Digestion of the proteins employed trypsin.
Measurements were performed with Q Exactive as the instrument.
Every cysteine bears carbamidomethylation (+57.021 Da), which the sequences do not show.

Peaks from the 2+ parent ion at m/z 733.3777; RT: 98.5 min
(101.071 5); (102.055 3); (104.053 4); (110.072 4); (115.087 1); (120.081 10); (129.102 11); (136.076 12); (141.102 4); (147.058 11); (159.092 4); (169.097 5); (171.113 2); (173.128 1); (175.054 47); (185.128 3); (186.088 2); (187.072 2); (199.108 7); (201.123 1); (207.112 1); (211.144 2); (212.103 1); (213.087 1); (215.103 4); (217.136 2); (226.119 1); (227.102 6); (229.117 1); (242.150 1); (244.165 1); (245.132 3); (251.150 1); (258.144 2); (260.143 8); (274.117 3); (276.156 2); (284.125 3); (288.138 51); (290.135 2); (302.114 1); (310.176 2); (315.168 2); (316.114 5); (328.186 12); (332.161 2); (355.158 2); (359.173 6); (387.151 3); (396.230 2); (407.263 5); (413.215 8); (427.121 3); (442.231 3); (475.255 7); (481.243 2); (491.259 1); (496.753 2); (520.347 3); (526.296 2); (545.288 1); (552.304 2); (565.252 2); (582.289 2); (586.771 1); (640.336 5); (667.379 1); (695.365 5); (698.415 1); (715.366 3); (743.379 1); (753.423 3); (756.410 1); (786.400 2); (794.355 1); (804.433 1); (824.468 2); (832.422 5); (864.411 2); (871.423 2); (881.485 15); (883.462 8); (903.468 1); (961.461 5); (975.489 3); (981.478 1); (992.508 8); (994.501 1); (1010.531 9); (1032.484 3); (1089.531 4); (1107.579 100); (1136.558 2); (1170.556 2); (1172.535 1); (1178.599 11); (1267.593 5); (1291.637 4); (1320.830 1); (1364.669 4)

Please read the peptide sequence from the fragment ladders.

Precursor: m/z 733.3777; charge: 2+; neutral mass: 1464.741 Da.

Here is the y series, read from the C-terminus and starting from water plus a proton (19.018):
y2 276.156: +257.138 = a gap (could be E + K, or R + T, in either order)
y3 413.215: +137.059 = H
y4 526.296: +113.081 = L/I
y5 640.336: +114.040 = N
y6 753.423: +113.087 = L/I
y7 824.468: +71.045 = A
y8 881.485: +57.017 = G
y9 1010.531: +129.046 = E
y10 1107.579: +97.048 = P
y11 1178.599: +71.020 = A
MH+ - last y ion: 287.15 = a gap (could be M + R, in either order)

b series, N-terminal end first, starting from the mass of a proton (1.007):
b 175.054: +174.047 = perhaps S + S
b 288.138: +113.084 = L/I
b 359.173: +71.035 = A

Partial sequence: [gap 174.047]LAPEGALNLH[gap 257.138]. Any L could be I.

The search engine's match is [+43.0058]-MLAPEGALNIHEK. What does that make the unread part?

- [+43.0058]-M: calculated 174.046, observed 174.047
- EK: calculated 257.138, observed 257.138
Calculated mass 1464.739 Da; observed 1464.741 Da.

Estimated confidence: probable
Peak identities: 102.055 = immonium E; 104.053 = immonium M; 110.072 = immonium H; 129.102 = y(1)-H2O+; 141.102 = internal-AP-CO; 147.058 = a(1)+; 169.097 = internal-AP; 175.054 = b(1)+; 185.128 = internal-LA; 187.072 = internal-EG; 199.108 = internal-PE-CO; 227.102 = internal-PE; 242.150 = internal-GAL; 251.150 = internal-IH; 258.144 = y(2)-H2O+; 260.143 = a(2)+; 276.156 = y(2)+; 284.125 = internal-PEG; 288.138 = b(2)+; 359.173 = b(3)+; 413.215 = y(3)+; 496.753 = y(9)-H2O++; 526.296 = y(4)+; 545.288 = y(10)-H2O++; 582.289 = internal-PEGALN; 640.336 = y(5)+; 753.423 = y(6)+; 824.468 = y(7)+; 881.485 = y(8)+; 992.508 = y(9)-H2O+; 1010.531 = y(9)+; 1107.579 = y(10)+; 1178.599 = y(11)+